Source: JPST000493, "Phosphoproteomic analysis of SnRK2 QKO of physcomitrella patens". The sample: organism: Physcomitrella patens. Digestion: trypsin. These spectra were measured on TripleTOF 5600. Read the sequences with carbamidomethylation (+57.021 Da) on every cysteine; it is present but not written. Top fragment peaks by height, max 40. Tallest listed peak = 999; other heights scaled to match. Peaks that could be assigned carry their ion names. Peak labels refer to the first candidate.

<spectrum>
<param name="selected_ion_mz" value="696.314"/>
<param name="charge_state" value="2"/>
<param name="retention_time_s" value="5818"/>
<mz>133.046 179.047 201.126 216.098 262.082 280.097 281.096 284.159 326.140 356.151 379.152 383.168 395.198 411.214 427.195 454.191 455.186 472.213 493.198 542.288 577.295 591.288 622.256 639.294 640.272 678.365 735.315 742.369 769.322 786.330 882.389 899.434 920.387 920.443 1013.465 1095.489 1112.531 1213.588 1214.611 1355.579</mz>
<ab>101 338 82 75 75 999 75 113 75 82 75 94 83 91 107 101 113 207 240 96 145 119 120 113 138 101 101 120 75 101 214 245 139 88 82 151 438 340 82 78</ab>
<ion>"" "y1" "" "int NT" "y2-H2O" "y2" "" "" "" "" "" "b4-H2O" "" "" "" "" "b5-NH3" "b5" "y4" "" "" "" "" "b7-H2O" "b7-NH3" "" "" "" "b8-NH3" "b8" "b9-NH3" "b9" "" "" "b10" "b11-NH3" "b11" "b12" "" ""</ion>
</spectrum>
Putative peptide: GQNTAGQEINVTC, firm, 98%
Modifications: only the fixed ones; Molecular formula: C54H90N18O23S; Explained intensity: 65%; Backbone bonds with an ion: 6 of 12; Precursor neutral mass: 1390.613 Da; Termini: one end was not made by the enzyme